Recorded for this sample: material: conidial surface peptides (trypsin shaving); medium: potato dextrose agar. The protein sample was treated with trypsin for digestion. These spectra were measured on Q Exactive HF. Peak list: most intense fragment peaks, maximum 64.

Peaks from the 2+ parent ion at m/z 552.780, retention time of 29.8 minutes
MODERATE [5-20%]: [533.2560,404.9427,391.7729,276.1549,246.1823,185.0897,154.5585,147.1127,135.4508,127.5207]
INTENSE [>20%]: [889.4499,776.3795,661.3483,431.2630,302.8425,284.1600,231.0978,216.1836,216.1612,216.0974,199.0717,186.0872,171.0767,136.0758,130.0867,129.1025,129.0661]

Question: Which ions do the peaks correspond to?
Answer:
  216.10 b2
  129.10 y1-H2O
  661.35 y6
  776.38 y7
  186.09 int GQ
  199.07 b2-NH3
  130.09 y1-NH3
  431.26 y4
  889.45 y8
  231.10 int TE
  246.18 y2
  147.11 y1

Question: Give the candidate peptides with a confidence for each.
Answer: TNLDTEGQVK
Estimated probability: 0.99

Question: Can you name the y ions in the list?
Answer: y1, y2, y4, y6, y7 and y8.

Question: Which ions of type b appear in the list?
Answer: b2.

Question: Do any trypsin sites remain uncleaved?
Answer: Missed cleavages: none.